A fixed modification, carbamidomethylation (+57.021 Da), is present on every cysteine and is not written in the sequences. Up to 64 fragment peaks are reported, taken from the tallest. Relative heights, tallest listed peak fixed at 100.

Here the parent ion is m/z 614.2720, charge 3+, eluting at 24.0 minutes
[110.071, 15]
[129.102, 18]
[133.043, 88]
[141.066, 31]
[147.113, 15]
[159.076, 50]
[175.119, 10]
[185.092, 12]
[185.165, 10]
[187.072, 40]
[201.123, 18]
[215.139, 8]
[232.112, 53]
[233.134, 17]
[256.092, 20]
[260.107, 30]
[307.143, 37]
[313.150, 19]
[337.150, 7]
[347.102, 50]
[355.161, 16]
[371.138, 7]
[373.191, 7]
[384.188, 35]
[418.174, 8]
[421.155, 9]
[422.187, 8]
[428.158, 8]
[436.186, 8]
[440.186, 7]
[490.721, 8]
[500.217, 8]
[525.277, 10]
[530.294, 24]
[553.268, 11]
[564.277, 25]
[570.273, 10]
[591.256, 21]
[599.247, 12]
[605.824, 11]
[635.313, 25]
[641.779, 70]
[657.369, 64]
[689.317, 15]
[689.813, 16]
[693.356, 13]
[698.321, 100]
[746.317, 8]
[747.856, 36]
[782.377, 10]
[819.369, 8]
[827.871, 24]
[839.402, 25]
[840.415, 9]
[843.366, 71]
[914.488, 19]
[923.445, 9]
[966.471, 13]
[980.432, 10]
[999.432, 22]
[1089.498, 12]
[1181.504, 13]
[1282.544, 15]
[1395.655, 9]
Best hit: GECVLTSNHPFYECK
Match confidence: confident
Alternative assignments: none
Modifications: only the fixed ones
Calculated monoisotopic mass: 1839.7920 Da
Matched intensity: 61%
Bond coverage: 12 of 14
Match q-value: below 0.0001
Neutral mass: 1839.794 Da
Stretches of unproven order: G1-E2, S7-N8
Annotation:
  698.32 y11(2+)
  133.04 C(cam) immonium
  843.37 y6
  641.78 y10(2+)
  232.11 int(CV-CO)
  159.08 a2
  347.10 b3
  187.07 b2
  307.14 y2
  747.86 y12(2+)
  260.11 int(CV)
  827.87 y13(2+)
  591.26 y9(2+)
  129.10 y1-H2O
  689.81 y11-NH3(2+)
  110.07 H immonium
  147.11 y1
  689.32 y11-H2O(2+)
  1282.54 y10
  1181.50 y9
  599.25 y4
  980.43 y7
  436.19 y3
  418.17 y3-H2O
  428.16 b4-H2O
  215.14 int(LT)
  490.72 y7(2+)
  422.19 y6(2+)
  746.32 y5
  373.19 int(CVL)
  440.19 int(TSNH)
Looks chimeric with: EVCGFAPYER/2 at m/z 614.28, with y1 175.12, y4 564.28, y5 635.31, y6 782.38, y7 839.40, y8 999.43

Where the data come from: Origin (species): Scophthalmus maximus. Turbot were injected intraperitoneally with PBS, live Edwardsiella piscicida EIB202, or inactivated EIB202 to test how immune stimulation changes the liver lipid droplet proteome. Liver lipid droplets were isolated 48 hours after injection and analysed by label-free quantitative proteomics. Sample conditions: material: liver lipid droplets; time: 48 hours post-injection; treatment: PBS injection (control). Proteins were digested with trypsin. Instrument = Q Exactive HF; fragmentation = HCD.